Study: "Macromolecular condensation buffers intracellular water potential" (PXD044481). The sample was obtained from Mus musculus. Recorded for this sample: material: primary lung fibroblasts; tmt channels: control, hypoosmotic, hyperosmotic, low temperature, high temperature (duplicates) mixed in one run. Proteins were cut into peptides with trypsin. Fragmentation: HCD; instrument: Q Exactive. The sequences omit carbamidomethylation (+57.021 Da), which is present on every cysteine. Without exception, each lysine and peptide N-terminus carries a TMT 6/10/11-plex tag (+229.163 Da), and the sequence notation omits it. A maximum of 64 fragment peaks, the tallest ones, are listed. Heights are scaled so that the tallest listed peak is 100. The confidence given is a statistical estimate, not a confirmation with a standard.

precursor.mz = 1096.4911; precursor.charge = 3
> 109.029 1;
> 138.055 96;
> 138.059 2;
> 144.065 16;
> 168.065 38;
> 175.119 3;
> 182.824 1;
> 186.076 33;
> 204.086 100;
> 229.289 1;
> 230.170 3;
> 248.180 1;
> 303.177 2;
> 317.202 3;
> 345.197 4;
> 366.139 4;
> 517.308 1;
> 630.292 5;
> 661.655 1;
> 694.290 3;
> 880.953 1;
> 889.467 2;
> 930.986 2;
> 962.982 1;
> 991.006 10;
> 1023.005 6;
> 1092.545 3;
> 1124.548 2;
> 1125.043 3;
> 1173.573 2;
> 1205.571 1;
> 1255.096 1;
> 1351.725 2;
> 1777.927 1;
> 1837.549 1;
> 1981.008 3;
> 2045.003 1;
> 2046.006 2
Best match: DM(+15.99)SDGFISNLTIQR carrying about 1445 Da of N-glycan of unsettled composition, taking the precursor as the M+1 isotope peak (prob. 0.90)
Observed mass: 3286.451 Da
Annotated peaks: 204.086 is ox HexNAc, 138.055 is ox HexNAc fragment, 168.065 is ox HexNAc-2H2O, 186.076 is ox HexNAc-H2O, 144.065 is ox HexNAc fragment, 1023.005 is Y1²⁺, 630.292 is b4-CH4SO, 366.139 is ox HexHexNAc, 345.197 is b1, 175.119 is y1, 230.170 is cleaved tag, 694.290 is b4, 317.202 is a1, 1125.043 is Y2²⁺ iso1, 2046.006 is Y1 iso1, 1124.548 is Y2²⁺, 303.177 is y2, 2045.003 is Y1, 517.308 is y4, 1205.571 is Y3²⁺